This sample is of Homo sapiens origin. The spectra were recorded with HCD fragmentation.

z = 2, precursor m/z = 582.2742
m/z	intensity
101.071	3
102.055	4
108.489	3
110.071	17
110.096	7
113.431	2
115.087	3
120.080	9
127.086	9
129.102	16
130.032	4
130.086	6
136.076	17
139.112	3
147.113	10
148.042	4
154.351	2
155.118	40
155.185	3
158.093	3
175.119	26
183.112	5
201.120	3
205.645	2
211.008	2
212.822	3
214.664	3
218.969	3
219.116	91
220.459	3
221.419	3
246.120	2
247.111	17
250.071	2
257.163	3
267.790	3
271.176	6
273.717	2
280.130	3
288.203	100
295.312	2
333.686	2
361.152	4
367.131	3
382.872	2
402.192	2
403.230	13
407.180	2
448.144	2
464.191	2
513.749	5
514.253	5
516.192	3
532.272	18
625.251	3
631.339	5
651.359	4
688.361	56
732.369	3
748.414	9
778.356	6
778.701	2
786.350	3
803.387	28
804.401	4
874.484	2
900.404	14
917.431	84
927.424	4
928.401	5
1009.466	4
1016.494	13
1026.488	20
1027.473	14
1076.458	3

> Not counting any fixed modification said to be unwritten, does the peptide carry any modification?
Affirmative: oxidation on M1.

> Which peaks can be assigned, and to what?
y1 +R = 175.119, y2 +L = 288.203, y3 +D = 403.230, y4 +E = 532.272, y5 +V = 631.339, y6 +G = 688.361, y7 +D = 803.387, y8 +N = 917.431, y9 +V = 1016.494, b2 +M(ox)V = 247.111, b3 +N = 361.152, y1-NH3 = 158.093, y2-NH3 = 271.176, y8-NH3 = 900.404, b2-CH4SO = 183.112, a2 = 219.116, Imm-E = 102.055

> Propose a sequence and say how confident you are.
M(ox)VNDGVEDLR, 0.99

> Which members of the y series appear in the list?
y1, y2, y3, y4, y5, y6, y7, y8 and y9.

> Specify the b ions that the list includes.
b2 and b3.

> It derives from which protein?
Glutathione S-transferase P (GSTP1, P09211), residues 92 to 101.